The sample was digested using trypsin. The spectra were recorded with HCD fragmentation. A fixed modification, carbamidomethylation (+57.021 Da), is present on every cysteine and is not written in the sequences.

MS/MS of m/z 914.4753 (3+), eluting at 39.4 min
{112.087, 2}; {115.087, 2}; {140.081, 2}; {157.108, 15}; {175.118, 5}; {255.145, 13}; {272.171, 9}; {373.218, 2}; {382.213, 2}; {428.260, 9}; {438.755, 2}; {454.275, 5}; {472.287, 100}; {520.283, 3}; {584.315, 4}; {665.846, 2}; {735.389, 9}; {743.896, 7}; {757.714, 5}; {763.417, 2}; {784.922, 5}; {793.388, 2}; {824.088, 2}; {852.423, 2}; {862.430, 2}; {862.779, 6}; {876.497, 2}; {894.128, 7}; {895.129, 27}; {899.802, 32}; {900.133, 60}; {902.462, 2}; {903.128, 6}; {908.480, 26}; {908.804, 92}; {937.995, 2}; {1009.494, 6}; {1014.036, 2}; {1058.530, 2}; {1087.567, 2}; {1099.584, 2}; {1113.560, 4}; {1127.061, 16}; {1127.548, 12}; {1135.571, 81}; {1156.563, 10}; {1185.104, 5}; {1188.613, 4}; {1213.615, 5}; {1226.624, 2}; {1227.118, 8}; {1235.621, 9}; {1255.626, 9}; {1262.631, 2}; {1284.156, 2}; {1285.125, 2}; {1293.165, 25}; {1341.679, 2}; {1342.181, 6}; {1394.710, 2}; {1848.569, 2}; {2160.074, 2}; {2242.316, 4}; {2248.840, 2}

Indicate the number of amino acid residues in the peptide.
23 residues.

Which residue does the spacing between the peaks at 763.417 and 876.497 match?
Here the gap is 113.080, a match for leucine or isoleucine (L/I) with its residue mass of 113.084.

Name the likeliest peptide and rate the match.
RPITGTHLYQYRVFGTYTDVTPR (near certain, 99%)

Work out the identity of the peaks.
  175.118 y1 +R
  272.171 y2 +P
  373.218 y3 +T
  472.287 y4 +V
  1009.494 y9
  1156.563 y10 +F
  1255.626 y11 +V
  1058.530 y17 2+
  1293.165 y22 2+
  763.417 b7
  382.213 b7 2+
  876.497 b8 +L
  438.755 b8 2+
  520.283 b9 2+ +Y
  584.315 b10 2+ +Q
  665.846 b11 2+ +Y
  743.896 b12 2+ +R
  1135.571 b19 2+
  1185.104 b20 2+ +V
  1235.621 b21 2+ +T
  1284.156 b22 2+ +P
  157.108 y1-H2O
  255.145 y2-NH3
  454.275 y4-H2O
  1394.710 y12-NH3
  735.389 b12-NH3 2+
  784.922 b13-NH3 2+
  1127.061 b19-NH3 2+
  1226.624 b21-H2O 2+
  1227.118 b21-NH3 2+
  908.480 precursor-H2O 3+
  908.804 precursor-NH3 3+
  112.087 immonium R-NH3

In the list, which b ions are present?
b7, b8, b9, b10, b11, b12, b19, b20, b21 and b22.

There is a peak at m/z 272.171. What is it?
The peak at m/z 272.171 is assigned to y2, which represents the last 2 residues (PR), charge 1+.

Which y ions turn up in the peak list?
y1, y2, y3, y4, y9, y10, y11, y17 and y22.